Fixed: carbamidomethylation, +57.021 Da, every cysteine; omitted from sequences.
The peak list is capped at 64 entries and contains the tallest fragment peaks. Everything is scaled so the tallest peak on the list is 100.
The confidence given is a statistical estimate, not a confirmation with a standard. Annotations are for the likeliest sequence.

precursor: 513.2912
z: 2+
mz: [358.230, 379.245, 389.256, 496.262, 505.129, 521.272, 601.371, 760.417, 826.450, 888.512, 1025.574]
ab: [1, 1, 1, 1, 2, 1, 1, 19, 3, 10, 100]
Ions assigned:
379.245 b3
389.256 y2
760.417 y5
888.512 y6
1025.574 prec
Assignment: HKLEEK[hydroxyisobutyryl]R
Assignment confidence: highly likely
Molecular formula: C44H76N14O14
Monoisotopic mass: 1024.5665 Da
Intensity explained: 94%
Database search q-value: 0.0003
Protein: MICOS complex subunit Mic60 (Immt, Q8CAQ8)
Organism: Mus musculus
Precursor neutral mass: 1024.568 Da
Order not shown by the fragments: K6-R7

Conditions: Origin (species): Mus musculus. Experimental condition: material: kidney. Peptides were generated by digestion with trypsin. The peptides were measured on timsTOF Pro. Where isotope peaks gave a fragment's charge, it was converted to its singly charged m/z.